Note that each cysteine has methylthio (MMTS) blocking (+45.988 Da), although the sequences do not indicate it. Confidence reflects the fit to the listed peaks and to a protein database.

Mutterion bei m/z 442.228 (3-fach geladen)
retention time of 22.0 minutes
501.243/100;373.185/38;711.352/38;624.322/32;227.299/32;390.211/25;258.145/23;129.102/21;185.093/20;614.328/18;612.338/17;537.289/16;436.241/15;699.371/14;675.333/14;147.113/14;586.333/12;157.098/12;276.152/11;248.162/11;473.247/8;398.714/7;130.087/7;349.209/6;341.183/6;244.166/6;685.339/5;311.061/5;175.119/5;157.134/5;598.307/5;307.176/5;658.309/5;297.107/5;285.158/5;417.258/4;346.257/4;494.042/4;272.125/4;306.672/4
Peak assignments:
ion	m/z
y(1)-H2O	129.10
y(1)-NH3	130.09
y(1)	147.11
y(2)	248.16
y(3)	349.21
b(3)	373.19
y(4)	436.24
a(4)	473.25
b(4)	501.24
y(5)	537.29
a(5)	586.33
b(5)	614.33
y(6)	624.32
y(7)	711.35
Candidates, best first:
  RTDQLSSTSTTK	0.99
Mods: none | Formula: C52H93N17O23 | Monoisotopic mass: 1323.6630 Da | Intensity explained: 57% | Bonds covered: 9 of 11 | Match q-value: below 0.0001

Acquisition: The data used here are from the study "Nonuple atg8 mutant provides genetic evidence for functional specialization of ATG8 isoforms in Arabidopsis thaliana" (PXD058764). Sample origin: Arabidopsis thaliana. Conditions of this sample: strain: Col-0; material: seedlings, 7-day-old; extract: streptavidin pull-down of biotinylated proteins, on-bead trypsin digest. Proteolysis was carried out with trypsin. The mass spectrometer used was Orbitrap Exploris 480, with HCD as the fragmentation method.